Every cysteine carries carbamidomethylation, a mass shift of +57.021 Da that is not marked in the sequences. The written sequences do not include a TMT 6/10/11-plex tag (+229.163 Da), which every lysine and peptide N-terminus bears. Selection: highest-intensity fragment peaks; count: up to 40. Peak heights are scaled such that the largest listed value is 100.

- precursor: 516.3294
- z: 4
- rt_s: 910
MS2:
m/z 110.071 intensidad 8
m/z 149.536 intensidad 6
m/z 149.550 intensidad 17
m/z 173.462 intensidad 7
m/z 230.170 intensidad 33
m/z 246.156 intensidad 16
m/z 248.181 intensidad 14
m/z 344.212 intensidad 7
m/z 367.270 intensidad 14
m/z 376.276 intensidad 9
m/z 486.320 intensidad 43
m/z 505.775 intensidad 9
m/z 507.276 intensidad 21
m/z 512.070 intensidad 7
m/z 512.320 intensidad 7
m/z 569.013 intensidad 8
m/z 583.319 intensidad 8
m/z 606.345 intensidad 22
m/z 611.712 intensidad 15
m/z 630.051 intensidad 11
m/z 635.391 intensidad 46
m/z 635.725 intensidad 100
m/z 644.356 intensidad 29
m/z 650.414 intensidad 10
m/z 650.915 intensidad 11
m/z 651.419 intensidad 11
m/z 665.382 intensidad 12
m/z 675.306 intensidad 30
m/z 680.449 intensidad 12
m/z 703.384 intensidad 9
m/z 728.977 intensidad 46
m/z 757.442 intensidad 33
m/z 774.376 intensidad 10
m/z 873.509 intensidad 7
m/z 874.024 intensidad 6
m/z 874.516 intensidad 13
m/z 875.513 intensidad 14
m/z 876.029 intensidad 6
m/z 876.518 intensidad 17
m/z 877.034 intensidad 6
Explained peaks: 376.276 [y1 +K], 367.270 [y2++ +K], 680.449 [y6++], 728.977 [y7++ +P], 486.320 [y7+++], 344.212 [b1 +N], 507.276 [b2 +Y], 606.345 [b3 +V], 665.382 [b8++], 512.070 [prec-NH3++++], 230.170 [cleaved tag], 512.320 [prec-NH3++++ 13C]
First choice: NYVPPKGDKK, 90%
Mods: only the fixed ones | Precursor mass error: +6.2 ppm | Cleavages seen: 6 of 9 | Precursor neutral mass: 2061.288 Da

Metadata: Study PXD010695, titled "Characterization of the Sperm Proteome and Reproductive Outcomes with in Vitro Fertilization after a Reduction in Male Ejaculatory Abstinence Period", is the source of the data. Species of origin: Homo sapiens. Proteins were proteolysed with trypsin. The fragmentation method was HCD, and the measurements were made on Orbitrap Fusion.